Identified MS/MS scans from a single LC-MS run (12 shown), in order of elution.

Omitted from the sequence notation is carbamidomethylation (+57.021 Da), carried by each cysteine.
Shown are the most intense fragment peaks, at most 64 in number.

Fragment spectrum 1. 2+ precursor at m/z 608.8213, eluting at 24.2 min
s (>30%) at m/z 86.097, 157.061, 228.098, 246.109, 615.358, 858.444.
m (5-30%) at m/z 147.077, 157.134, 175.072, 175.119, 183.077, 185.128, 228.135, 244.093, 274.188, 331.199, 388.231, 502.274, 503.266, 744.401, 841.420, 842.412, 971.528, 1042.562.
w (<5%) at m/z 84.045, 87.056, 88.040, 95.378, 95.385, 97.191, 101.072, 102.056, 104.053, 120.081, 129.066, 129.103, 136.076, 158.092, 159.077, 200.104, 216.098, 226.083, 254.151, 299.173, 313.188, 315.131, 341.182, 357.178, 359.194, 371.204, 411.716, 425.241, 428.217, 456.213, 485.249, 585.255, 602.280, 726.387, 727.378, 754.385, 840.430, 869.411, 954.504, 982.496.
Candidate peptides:
  SSAINELNNVR (0.99)
Ion assignments: [(84.045, "imm E-H2O"), (86.097, "imm L/I"), (87.056, "imm N"), (102.056, "imm E"), (147.077, "a2"), (157.061, "b2-H2O"), (157.134, "int AI-CO"), (158.092, "y1-NH3"), (159.077, "int SA"), (175.072, "b2"), (175.119, "y1"), (185.128, "int AI"), (216.098, "int NE-CO"), (226.083, "int NE-H2O"), (228.098, "b3-H2O"), (228.135, "int IN"), (244.093, "int NE"), (246.109, "b3"), (274.188, "y2"), (299.173, "int AIN"), (331.199, "a4"), (341.182, "b4-H2O"), (357.178, "int INE"), (359.194, "b4"), (371.204, "y3-NH3"), (388.231, "y3"), (428.217, "int AINE"), (456.213, "b5-NH3"), (485.249, "y4-NH3"), (502.274, "y4"), (585.255, "b6-NH3"), (602.280, "b6"), (615.358, "y5"), (726.387, "y6-H2O"), (727.378, "y6-NH3"), (744.401, "y6"), (840.430, "y7-H2O"), (841.420, "y7-NH3"), (858.444, "y7"), (954.504, "y8-NH3"), (971.528, "y8"), (1042.562, "y9")]

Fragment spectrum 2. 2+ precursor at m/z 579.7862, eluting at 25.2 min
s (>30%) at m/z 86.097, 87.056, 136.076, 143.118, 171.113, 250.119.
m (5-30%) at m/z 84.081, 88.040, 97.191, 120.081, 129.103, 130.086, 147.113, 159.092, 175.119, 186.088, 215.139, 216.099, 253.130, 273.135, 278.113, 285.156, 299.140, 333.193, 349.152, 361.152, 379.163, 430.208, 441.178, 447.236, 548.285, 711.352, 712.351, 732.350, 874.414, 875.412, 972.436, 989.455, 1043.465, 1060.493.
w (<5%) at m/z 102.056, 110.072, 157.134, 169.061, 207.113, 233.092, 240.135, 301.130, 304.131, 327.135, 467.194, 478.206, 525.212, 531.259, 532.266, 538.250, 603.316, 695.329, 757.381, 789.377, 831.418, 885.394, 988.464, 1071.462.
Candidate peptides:
  VANYYTNWK (0.99)
Ion assignments: [(84.081, "imm K-NH3"), (87.056, "imm N"), (129.103, "y1-H2O"), (130.086, "y1-NH3"), (136.076, "imm Y"), (143.118, "a2"), (147.113, "y1"), (159.092, "imm W"), (171.113, "b2"), (186.088, "int AN"), (216.099, "int TN"), (250.119, "int NY-CO"), (273.135, "int NW-CO"), (278.113, "int NY"), (285.156, "b3"), (299.140, "int YY-CO"), (301.130, "int NW"), (327.135, "int YY"), (333.193, "y2"), (349.152, "int ANY"), (361.152, "int YTN-H2O"), (379.163, "int YTN"), (430.208, "b4-H2O"), (441.178, "int NYY"), (447.236, "y3"), (531.259, "y4-NH3"), (548.285, "y4"), (711.352, "y5"), (874.414, "y6"), (988.464, "y7")]

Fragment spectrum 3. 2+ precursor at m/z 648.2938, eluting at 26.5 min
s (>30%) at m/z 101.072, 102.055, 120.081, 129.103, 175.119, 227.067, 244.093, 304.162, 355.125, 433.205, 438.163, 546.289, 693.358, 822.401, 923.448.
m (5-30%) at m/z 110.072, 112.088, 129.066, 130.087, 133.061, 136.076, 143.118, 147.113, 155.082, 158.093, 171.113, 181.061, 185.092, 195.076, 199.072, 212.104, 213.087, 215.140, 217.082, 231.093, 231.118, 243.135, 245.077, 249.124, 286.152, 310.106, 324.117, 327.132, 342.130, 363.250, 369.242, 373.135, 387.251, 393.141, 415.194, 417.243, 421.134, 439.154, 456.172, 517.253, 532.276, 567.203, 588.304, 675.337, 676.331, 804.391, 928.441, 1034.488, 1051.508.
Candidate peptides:
  EDQTEFLEER (0.99)
Ion assignments: [(101.072, "imm Q"), (102.055, "a1"), (112.088, "imm R-NH3"), (120.081, "imm F"), (158.093, "y1-NH3"), (175.119, "y1"), (215.140, "int LE-CO"), (217.082, "a2"), (227.067, "b2-H2O"), (243.135, "int LE"), (244.093, "int DQ"), (245.077, "b2"), (286.152, "y2-H2O"), (304.162, "y2"), (355.125, "b3-H2O"), (373.135, "b3"), (415.194, "y3-H2O"), (433.205, "y3"), (456.172, "b4-H2O"), (517.253, "y8-H2O 2+"), (546.289, "y4"), (676.331, "y5-NH3"), (693.358, "y5"), (804.391, "y6-H2O"), (822.401, "y6"), (923.448, "y7"), (1034.488, "y8-NH3"), (1051.508, "y8")]

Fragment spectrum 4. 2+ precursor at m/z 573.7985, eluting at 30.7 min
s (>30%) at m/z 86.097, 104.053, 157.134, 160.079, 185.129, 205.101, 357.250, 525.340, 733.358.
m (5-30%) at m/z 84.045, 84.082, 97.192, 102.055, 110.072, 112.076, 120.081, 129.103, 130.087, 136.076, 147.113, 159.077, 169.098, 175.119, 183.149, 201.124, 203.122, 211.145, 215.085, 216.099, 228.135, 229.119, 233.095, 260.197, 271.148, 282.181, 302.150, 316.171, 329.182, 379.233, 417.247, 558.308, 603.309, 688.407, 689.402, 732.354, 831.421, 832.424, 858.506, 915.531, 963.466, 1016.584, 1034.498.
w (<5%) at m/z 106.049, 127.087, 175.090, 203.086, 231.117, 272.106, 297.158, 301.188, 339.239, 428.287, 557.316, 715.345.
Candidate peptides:
  LAMVEADLER (0.99)
Ion assignments: [(84.045, "imm E-H2O"), (86.097, "imm L/I"), (102.055, "imm E"), (104.053, "imm M"), (157.134, "a2"), (175.119, "y1"), (185.129, "b2"), (316.171, "b3"), (417.247, "y3"), (603.309, "y5"), (732.354, "y6"), (831.421, "y7")]
Another precursor seems to contribute: MTGGLYPAPLK, charge 2, m/z 574.32; its peaks: y1 147.113, b2 233.095, y2 260.197, y3 357.250, y4 428.287, y5 525.340, y6 688.407, y8 858.506, y9 915.531, y10 1016.584

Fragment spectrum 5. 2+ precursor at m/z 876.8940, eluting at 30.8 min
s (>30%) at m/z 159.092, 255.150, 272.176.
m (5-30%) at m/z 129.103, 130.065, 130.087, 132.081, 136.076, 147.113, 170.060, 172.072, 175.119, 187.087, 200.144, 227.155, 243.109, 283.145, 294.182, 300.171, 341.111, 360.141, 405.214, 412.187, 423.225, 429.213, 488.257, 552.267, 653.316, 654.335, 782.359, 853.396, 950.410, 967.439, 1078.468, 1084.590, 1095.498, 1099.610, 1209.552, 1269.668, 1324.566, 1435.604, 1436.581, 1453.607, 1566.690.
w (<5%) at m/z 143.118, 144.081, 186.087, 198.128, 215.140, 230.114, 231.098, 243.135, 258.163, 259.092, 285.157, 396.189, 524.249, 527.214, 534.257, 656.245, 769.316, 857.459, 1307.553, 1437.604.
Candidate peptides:
  WLEDNQNAETEEFK (0.99)
Ion assignments: [(129.103, "y1-H2O"), (130.087, "y1-NH3"), (147.113, "y1"), (159.092, "imm W"), (186.087, "int NA"), (215.140, "int LE-CO"), (231.098, "int ET"), (243.109, "int NQ"), (243.135, "int LE"), (259.092, "int EE"), (272.176, "a2"), (294.182, "y2"), (300.171, "b2"), (360.141, "int ETE"), (405.214, "y3-H2O"), (423.225, "y3"), (429.213, "b3"), (534.257, "y4-H2O"), (552.267, "y4"), (653.316, "y5"), (769.316, "b6-NH3"), (782.359, "y6"), (853.396, "y7"), (950.410, "y8-NH3"), (967.439, "y8"), (1078.468, "y9-NH3"), (1095.498, "y9"), (1324.566, "y11"), (1435.604, "y12-H2O"), (1436.581, "y12-NH3"), (1453.607, "y12"), (1566.690, "y13")]

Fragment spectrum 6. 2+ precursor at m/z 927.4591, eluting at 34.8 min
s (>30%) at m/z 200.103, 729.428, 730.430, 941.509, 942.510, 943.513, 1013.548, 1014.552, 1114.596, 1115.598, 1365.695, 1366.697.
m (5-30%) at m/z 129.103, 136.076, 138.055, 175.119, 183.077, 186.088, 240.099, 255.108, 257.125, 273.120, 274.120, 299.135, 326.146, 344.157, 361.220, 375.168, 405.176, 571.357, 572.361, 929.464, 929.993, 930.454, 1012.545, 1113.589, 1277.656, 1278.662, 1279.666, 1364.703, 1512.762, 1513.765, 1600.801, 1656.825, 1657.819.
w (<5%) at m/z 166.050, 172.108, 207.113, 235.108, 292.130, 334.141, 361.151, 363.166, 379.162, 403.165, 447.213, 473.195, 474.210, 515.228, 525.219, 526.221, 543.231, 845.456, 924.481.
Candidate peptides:
  AQGSFSYTAPDGTPISVR (0.99)
Ion assignments: [(136.076, "imm Y"), (172.108, "a2"), (175.119, "y1"), (183.077, "b2-NH3"), (200.103, "b2"), (240.099, "b3-NH3"), (255.108, "int QGS-H2O"), (257.125, "b3"), (273.120, "int QGS"), (274.120, "int GSF-H2O"), (292.130, "int GSF"), (326.146, "b4-H2O"), (344.157, "b4"), (361.220, "y3"), (379.162, "int GSFS"), (571.357, "y5"), (729.428, "y7"), (924.481, "y9-NH3"), (941.509, "y9"), (1012.545, "y10"), (1113.589, "y11")]

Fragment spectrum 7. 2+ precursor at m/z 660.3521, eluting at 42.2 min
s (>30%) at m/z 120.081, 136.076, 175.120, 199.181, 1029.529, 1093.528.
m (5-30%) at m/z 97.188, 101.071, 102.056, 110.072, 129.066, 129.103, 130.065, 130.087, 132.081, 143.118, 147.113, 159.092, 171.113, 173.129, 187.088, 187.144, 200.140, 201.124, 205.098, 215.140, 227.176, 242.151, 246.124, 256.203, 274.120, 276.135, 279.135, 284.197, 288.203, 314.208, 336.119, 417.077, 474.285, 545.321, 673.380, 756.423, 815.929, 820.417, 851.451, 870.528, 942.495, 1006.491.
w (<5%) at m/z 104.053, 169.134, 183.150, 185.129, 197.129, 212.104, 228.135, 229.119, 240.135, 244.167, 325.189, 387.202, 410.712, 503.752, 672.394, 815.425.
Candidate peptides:
  IISWM(ox)QAWIR (0.99)
Ion assignments: [(101.071, "imm Q"), (104.053, "imm M"), (159.092, "imm W"), (175.120, "y1"), (199.181, "a2"), (227.176, "b2"), (288.203, "y2"), (314.208, "b3"), (387.202, "int ISW"), (410.712, "y6 2+"), (474.285, "y3"), (503.752, "y7 2+"), (545.321, "y4"), (673.380, "y5"), (756.423, "y6-CH4SO"), (820.417, "y6"), (942.495, "y7-CH4SO"), (1006.491, "y7"), (1029.529, "y8-CH4SO"), (1093.528, "y8")]

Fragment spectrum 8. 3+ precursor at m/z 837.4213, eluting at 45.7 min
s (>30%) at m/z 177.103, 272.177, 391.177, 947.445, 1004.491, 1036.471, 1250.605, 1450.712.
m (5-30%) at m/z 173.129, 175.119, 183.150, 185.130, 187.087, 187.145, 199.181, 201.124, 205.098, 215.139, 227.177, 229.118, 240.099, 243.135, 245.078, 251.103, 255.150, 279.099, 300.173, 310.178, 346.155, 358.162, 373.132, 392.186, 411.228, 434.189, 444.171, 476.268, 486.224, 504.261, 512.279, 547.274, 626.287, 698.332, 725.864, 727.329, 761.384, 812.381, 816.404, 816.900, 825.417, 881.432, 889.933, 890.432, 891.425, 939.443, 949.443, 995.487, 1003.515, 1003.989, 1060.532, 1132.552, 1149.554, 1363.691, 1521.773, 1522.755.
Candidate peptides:
  GFWLIDEQASLTLSHNGETTYK (0.99)
Ion assignments: [(173.129, "int SL-CO"), (177.103, "a2"), (187.087, "b2-H2O"), (187.145, "int LT-CO"), (199.181, "int LI-CO"), (201.124, "int SL"), (205.098, "b2"), (215.139, "int LT"), (227.177, "int LI"), (229.118, "int ID"), (245.078, "int DE"), (272.177, "int WL-CO"), (300.173, "int WL"), (310.178, "y2"), (358.162, "int IDE"), (391.177, "b3"), (411.228, "y3"), (444.171, "int DEQA"), (476.268, "a4"), (486.224, "int IDEQ"), (504.261, "b4"), (512.279, "y4"), (698.332, "y6"), (725.864, "y13 2+"), (761.384, "y14 2+"), (812.381, "y7"), (816.404, "y15-H2O 2+"), (816.900, "y15-NH3 2+"), (825.417, "y15 2+"), (881.432, "y16-NH3 2+"), (889.933, "y16 2+"), (890.432, "y16 2+ iso1"), (947.445, "y17 2+"), (949.443, "y8"), (995.487, "y18-NH3 2+"), (1003.989, "y18 2+"), (1004.491, "y18 2+ iso1"), (1036.471, "y9"), (1060.532, "y19 2+"), (1149.554, "y10"), (1250.605, "y11"), (1363.691, "y12"), (1450.712, "y13"), (1521.773, "y14")]

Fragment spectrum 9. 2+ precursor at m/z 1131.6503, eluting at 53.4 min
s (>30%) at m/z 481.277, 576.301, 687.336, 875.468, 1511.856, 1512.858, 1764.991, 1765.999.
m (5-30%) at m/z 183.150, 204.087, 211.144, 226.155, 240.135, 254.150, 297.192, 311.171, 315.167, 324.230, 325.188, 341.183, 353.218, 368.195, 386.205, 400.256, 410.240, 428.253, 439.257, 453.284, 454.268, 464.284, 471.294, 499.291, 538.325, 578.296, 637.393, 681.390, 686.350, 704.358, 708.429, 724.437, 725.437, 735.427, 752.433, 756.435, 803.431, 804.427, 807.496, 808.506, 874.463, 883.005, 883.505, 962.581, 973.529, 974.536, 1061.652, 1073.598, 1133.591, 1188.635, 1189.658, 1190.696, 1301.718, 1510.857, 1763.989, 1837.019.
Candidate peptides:
  GSLGLAPGVPIIDVVAVQPSGTSK (0.90)
Ion assignments: [(240.135, "b3-H2O"), (254.150, "int PGV"), (315.167, "b4"), (324.230, "int PII"), (325.188, "int VQP"), (400.256, "a5"), (410.240, "b5-H2O"), (428.253, "b5"), (439.257, "int PIID"), (471.294, "a6"), (481.277, "b6-H2O"), (499.291, "b6"), (538.325, "int PIIDV"), (576.301, "y6"), (637.393, "int PIIDVV"), (686.350, "y7-H2O"), (687.336, "y7-NH3"), (704.358, "y7"), (724.437, "a9"), (752.433, "b9"), (803.431, "y8"), (874.463, "y9"), (962.581, "b11"), (973.529, "y10"), (1190.696, "b13"), (1510.857, "y15"), (1763.989, "y18"), (1765.999, "b19-H2O")]

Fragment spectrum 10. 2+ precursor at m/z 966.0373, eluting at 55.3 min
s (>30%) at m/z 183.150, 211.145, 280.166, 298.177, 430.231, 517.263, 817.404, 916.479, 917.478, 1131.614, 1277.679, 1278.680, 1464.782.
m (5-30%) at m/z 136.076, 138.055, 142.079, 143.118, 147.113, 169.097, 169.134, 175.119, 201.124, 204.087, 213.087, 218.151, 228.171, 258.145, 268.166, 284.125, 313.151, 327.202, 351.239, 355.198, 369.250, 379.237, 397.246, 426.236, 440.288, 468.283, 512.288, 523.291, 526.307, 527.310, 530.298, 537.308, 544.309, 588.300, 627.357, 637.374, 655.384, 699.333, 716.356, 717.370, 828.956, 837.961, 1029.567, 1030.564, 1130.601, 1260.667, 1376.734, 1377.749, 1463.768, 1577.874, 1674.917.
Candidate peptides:
  SGLPLSVFTIVTQASPDAK (0.99)
Ion assignments: [(147.113, "y1"), (201.124, "y2-NH3"), (218.151, "y2"), (258.145, "b3"), (268.166, "int GLP"), (280.166, "int PLS-H2O"), (284.125, "int PDA"), (298.177, "int PLS"), (327.202, "a4"), (355.198, "b4"), (397.246, "int PLSV"), (430.231, "y4"), (440.288, "a5"), (468.283, "b5"), (517.263, "y5"), (537.308, "b6-H2O"), (588.300, "y6"), (699.333, "y7-NH3"), (716.356, "y7"), (817.404, "y8"), (828.956, "y16-NH3 2+"), (916.479, "y9"), (917.478, "y9 iso1"), (1029.567, "y10"), (1130.601, "y11"), (1260.667, "y12-NH3"), (1277.679, "y12"), (1376.734, "y13"), (1463.768, "y14")]

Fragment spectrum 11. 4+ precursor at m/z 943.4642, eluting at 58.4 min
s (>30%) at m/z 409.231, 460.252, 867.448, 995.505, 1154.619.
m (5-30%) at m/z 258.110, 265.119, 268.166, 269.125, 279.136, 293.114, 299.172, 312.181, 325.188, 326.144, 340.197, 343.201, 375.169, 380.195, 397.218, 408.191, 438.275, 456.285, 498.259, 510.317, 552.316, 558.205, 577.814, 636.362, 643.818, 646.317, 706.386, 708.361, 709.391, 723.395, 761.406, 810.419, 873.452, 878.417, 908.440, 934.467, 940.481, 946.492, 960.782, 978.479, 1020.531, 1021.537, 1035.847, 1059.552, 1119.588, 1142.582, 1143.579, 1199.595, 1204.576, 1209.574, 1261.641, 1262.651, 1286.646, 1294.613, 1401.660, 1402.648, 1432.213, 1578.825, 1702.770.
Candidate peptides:
  SVGMYELQDNLLNLHDLISDVDSGFQGSSNIPHR (0.90)
Ion assignments: [(265.119, "int YE-CO"), (293.114, "int YE"), (312.181, "y2"), (325.188, "int NIP"), (375.169, "b4"), (409.231, "y3"), (498.259, "y9 2+"), (636.362, "y5"), (643.818, "y12 2+"), (723.395, "y6"), (810.419, "y7"), (867.448, "y8"), (908.440, "y17 2+"), (978.479, "b17 2+"), (995.505, "y9"), (1142.582, "y10"), (1143.579, "y10 iso1"), (1199.595, "y11"), (1204.576, "y22 2+"), (1286.646, "y12"), (1401.660, "y13"), (1432.213, "y26 2+"), (1702.770, "y16")]

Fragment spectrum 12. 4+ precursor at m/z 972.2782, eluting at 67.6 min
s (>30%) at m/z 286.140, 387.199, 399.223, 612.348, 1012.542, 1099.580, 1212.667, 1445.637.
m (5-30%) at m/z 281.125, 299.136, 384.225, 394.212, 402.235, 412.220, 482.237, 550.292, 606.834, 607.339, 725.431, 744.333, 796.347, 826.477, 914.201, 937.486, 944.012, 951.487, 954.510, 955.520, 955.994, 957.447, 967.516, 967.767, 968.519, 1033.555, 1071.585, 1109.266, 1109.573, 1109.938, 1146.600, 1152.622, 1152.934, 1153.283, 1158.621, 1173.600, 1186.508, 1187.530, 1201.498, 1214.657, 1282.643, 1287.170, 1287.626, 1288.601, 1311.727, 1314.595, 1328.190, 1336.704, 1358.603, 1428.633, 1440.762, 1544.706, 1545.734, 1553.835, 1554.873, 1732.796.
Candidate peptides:
  AGTSIDNIEDDFRNGLKLM(ox)LLLEVISGETLPKPDR (0.90)
Ion assignments: [(299.136, "b4-H2O"), (387.199, "y3"), (412.220, "b5-H2O"), (550.292, "y10 2+"), (606.834, "y11 2+"), (607.339, "y11 2+ iso1"), (612.348, "y5"), (725.431, "y6"), (826.477, "y7"), (955.520, "y8"), (967.767, "parent-H2O 4+"), (1012.542, "y9"), (1099.580, "y10"), (1152.934, "y30 3+"), (1212.667, "y11"), (1311.727, "y12"), (1440.762, "y13"), (1553.835, "y14")]
Another precursor seems to contribute: DAVIVSATNDVNFDGSYR, charge 2, m/z 971.96; its peaks: b3 286.140, b4 399.223, y4 482.237, y6 744.333, y8 957.447, y10 1186.508, y12 1358.603, y13 1445.637, y14 1544.706

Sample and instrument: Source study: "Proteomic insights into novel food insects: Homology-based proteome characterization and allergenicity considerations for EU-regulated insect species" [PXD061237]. Conditions of this sample: material: dried whole insect powder. Protease for the digest: trypsin. Mass spectrometer used: Q Exactive HF.